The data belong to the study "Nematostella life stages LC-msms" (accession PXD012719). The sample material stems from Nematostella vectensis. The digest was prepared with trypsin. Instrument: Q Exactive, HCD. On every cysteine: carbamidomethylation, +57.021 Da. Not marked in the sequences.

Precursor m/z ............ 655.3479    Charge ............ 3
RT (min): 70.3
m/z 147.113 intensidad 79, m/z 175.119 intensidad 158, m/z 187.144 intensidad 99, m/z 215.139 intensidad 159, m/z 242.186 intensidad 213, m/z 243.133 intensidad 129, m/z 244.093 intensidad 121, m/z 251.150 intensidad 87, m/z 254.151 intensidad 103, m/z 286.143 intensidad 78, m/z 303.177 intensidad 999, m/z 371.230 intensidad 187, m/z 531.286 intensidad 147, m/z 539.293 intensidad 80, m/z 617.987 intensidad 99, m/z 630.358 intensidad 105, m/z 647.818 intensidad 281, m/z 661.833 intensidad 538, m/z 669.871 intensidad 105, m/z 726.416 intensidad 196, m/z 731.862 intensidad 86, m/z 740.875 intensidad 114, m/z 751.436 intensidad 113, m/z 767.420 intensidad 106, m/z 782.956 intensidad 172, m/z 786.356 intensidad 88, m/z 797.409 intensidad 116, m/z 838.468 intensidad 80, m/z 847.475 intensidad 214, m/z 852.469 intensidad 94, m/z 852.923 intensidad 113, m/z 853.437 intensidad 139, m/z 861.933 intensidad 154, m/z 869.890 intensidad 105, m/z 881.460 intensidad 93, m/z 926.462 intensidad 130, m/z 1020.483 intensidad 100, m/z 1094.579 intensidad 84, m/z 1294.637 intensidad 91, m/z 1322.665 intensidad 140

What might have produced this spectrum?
{"LKELGTPGTWNHVIDQR": 0.99}

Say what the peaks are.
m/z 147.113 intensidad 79 [?], m/z 175.119 intensidad 158 [y1], m/z 187.144 intensidad 99 [?], m/z 215.139 intensidad 159 [int EL-CO], m/z 242.186 intensidad 213 [b2], m/z 243.133 intensidad 129 [int EL], m/z 244.093 intensidad 121 [int DQ], m/z 251.150 intensidad 87 [?], m/z 254.151 intensidad 103 [?], m/z 286.143 intensidad 78 [?], m/z 303.177 intensidad 999 [y2], m/z 371.230 intensidad 187 [b3], m/z 531.286 intensidad 147 [y4], m/z 539.293 intensidad 80 [?], m/z 617.987 intensidad 99 [?], m/z 630.358 intensidad 105 [y5], m/z 647.818 intensidad 281 [?], m/z 661.833 intensidad 538 [y11^2], m/z 669.871 intensidad 105 [?], m/z 726.416 intensidad 196 [?], m/z 731.862 intensidad 86 [y13-H2O^2], m/z 740.875 intensidad 114 [y13^2], m/z 751.436 intensidad 113 [?], m/z 767.420 intensidad 106 [y6], m/z 782.956 intensidad 172 [?], m/z 786.356 intensidad 88 [?], m/z 797.409 intensidad 116 [y14^2], m/z 838.468 intensidad 80 [?], m/z 847.475 intensidad 214 [?], m/z 852.469 intensidad 94 [?], m/z 852.923 intensidad 113 [y15-H2O^2], m/z 853.437 intensidad 139 [?], m/z 861.933 intensidad 154 [y15^2], m/z 869.890 intensidad 105 [?], m/z 881.460 intensidad 93 [y7], m/z 926.462 intensidad 130 [?], m/z 1020.483 intensidad 100 [?], m/z 1094.579 intensidad 84 [?], m/z 1294.637 intensidad 91 [?], m/z 1322.665 intensidad 140 [y11]